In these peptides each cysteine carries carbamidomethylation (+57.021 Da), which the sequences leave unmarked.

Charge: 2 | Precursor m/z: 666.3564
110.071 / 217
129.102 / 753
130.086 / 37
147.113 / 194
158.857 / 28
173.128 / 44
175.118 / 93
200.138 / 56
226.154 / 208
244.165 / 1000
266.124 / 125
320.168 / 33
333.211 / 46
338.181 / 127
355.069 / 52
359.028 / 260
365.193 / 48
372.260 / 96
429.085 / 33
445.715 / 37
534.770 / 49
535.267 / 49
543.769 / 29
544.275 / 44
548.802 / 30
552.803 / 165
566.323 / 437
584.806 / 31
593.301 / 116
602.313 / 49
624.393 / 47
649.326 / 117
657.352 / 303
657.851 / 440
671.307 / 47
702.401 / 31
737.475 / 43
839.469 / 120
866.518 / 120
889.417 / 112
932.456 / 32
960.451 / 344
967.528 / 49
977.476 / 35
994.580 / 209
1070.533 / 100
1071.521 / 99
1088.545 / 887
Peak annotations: 129.10: y1-H2O; 130.09: y1-NH3; 147.11: y1; 200.14: internal AK; 226.15: y2-H2O; 244.17: y2; 372.26: y3; 593.30: b10^2; 657.35: precursor-H2O^2; 657.85: precursor-H2O^2 iso1; 671.31: b5; 889.42: b7; 932.46: a8; 960.45: b8; 1070.53: b9-H2O; 1071.52: b9-NH3; 1088.55: b9
Best hit: QRQEEFAAKPK 0.99
Modifications: none
Calculated monoisotopic mass: 1330.6993 Da
Matched intensity: 63%
Protein match: Ubiquitin-like modifier-activating enzyme 5 (100116228, A0A7M7IU94)
Residues: 300-310
Measured neutral mass: 1330.698 Da
Residues the ladder does not order: Q1-E5, F6-A7

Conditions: Derived from Nasonia vitripennis. Proteolytic enzyme: trypsin. The measurements were made on Q Exactive HF.